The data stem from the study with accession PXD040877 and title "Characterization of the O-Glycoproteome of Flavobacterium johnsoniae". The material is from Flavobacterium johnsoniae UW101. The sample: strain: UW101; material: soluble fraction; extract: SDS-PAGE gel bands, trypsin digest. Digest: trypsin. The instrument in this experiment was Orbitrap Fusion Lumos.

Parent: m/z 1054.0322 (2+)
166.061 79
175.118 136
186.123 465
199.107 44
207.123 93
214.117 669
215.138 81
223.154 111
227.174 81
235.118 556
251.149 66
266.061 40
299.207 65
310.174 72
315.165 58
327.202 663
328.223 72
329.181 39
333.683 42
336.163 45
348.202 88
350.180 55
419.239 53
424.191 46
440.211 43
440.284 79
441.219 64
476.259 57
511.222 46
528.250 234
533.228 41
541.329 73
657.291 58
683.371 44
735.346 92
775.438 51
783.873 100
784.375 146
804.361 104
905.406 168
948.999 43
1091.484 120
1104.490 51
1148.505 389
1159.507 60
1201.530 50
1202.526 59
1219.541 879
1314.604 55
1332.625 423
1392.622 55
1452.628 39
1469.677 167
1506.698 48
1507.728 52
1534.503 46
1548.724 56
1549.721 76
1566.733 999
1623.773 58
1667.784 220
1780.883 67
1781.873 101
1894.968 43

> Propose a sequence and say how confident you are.
NVLLTPHIAGWTFESHER
Match confidence: 99%

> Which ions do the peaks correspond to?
[(175.118, "y1"), (186.123, "a2"), (199.107, "int TP"), (207.123, "int PH-CO"), (214.117, "b2"), (215.138, "int LT"), (223.154, "int HI-CO"), (227.174, "int LL"), (235.118, "int PH"), (251.149, "int HI"), (299.207, "a3"), (310.174, "b3-NH3"), (327.202, "b3"), (328.223, "int LLT"), (336.163, "int TPH"), (348.202, "int PHI"), (419.239, "int PHIA"), (424.191, "y3-NH3"), (440.284, "b4"), (441.219, "y3"), (476.259, "int PHIAG"), (511.222, "y4-NH3"), (528.250, "y4"), (541.329, "b5"), (657.291, "y5"), (735.346, "y12²⁺"), (775.438, "b7"), (783.873, "y13²⁺"), (784.375, "y13²⁺ 13C"), (804.361, "y6"), (905.406, "y7"), (1091.484, "y8"), (1148.505, "y9"), (1201.530, "y10-H2O"), (1202.526, "y10-NH3"), (1219.541, "y10"), (1314.604, "y11-H2O"), (1332.625, "y11"), (1469.677, "y12"), (1548.724, "y13-H2O"), (1549.721, "y13-NH3"), (1566.733, "y13"), (1667.784, "y14")]